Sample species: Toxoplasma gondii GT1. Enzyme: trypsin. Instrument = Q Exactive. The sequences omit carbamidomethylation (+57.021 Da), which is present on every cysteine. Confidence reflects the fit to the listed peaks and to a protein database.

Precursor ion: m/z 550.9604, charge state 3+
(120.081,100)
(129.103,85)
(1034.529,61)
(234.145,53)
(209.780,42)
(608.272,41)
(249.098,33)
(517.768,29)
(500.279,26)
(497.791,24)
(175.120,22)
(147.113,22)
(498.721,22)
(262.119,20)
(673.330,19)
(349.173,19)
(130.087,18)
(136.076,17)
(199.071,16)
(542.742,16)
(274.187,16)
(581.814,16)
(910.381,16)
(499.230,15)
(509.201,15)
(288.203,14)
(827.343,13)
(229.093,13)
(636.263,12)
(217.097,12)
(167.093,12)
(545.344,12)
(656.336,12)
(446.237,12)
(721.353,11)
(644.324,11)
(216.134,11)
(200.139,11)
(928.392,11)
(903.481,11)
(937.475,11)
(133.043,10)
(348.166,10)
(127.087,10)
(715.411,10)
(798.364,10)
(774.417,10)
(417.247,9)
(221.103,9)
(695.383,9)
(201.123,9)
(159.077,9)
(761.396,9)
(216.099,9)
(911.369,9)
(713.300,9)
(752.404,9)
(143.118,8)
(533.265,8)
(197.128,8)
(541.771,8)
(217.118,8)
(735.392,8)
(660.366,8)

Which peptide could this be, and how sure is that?
1) FNNLKPYNDKELR - high

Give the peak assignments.
120.081,Imm-F
136.076,Imm-Y
175.120,y(1)+
262.119,b(2)+
288.203,y(2)+
348.166,a(3)+
417.247,y(3)+
517.768,y(8)++
545.344,y(4)+
581.814,y(9)++
660.366,y(5)+
673.330,b(11)-H2O++
695.383,y(11)++
752.404,y(12)++
774.417,y(6)+
937.475,y(7)+
1034.529,y(8)+